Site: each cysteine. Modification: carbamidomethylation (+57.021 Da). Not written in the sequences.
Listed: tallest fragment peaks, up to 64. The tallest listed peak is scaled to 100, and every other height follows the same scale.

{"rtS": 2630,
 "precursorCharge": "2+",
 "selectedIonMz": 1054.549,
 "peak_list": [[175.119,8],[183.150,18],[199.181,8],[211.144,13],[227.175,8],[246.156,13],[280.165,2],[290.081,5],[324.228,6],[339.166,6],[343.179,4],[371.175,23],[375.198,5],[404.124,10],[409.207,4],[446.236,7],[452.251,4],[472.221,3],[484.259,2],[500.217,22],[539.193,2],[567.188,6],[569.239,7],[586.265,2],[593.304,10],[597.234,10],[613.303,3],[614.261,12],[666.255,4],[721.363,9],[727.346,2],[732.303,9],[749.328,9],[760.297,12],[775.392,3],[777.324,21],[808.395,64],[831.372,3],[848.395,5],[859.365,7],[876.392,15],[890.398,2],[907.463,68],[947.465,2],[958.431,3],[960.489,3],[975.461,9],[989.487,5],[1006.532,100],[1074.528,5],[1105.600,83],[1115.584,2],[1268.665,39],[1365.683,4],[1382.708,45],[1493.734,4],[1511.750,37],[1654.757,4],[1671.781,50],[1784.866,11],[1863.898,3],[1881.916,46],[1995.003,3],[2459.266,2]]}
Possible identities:
1. ILPLCENYVVVSQFAEAR (0.99)
Modifications: only the fixed ones | Chemical formula: C95H150N24O28S | Calculated mass: 2107.0772 Da | Explained intensity: 84% | Cleavages seen: 17 of 17
Ion assignments: y1+ at 175.12; LP-CO internal at 183.15; a2+ at 199.18; LP internal at 211.14; b2+ at 227.18; y2+ at 246.16; CE internal at 290.08; b3+ at 324.23; PLC internal at 371.18; y3+ at 375.20; CEN internal at 404.12; y4+ at 446.24; LPLC internal at 484.26; PLCE internal at 500.22; CENY internal at 567.19; y5+ at 593.30; PLCEN internal at 614.26; y6+ at 721.36; PLCENY internal at 777.32; y7+ at 808.40; y8+ at 907.46; y9+ at 1006.53; y10+ at 1105.60; y11+ at 1268.67; y12-NH3+ at 1365.68; y12+ at 1382.71; y13-H2O+ at 1493.73; y13+ at 1511.75; y14-NH3+ at 1654.76; y14+ at 1671.78; y15+ at 1784.87; y16-H2O+ at 1863.90; y16+ at 1881.92; y17+ at 1995.00

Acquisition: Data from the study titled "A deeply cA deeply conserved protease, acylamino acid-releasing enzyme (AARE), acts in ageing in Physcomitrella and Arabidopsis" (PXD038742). The peptides come from proteins digested with trypsin. The spectra were recorded on Q Exactive.